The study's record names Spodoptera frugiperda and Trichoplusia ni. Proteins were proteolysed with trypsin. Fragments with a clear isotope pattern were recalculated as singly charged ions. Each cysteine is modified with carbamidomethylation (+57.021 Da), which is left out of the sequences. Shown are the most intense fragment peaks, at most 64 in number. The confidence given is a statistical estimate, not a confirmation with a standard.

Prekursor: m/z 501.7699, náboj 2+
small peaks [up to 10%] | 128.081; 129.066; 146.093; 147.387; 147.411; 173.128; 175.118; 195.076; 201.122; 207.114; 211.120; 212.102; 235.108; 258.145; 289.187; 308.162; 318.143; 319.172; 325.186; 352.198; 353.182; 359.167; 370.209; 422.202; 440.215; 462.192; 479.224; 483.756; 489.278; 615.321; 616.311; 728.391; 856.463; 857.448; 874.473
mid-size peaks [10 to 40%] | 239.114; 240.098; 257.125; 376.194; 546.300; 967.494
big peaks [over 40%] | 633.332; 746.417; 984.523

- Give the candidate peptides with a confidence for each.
  * QQISGLGGSR, probability 90%
* QQLSGLGGSR, probability 5%
I/L variants: identical fragment masses.

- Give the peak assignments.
  633.33 y7
746.42 y8
546.30 y6
376.19 y4
240.10 b2-NH3
239.11 b2-H2O
257.13 b2
353.18 b3-NH3
489.28 y5
352.20 b3-H2O
874.47 y9
440.22 b4-NH3
359.17 y4-NH3
308.16 y7-H2O++
175.12 y1
615.32 y7-H2O
319.17 y3
857.45 y9-NH3
856.46 y9-H2O
370.21 b3
258.15 int. ISG
201.12 int. IS
616.31 y7-NH3
173.13 int. IS-CO

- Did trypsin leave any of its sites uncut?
  No missed cleavages.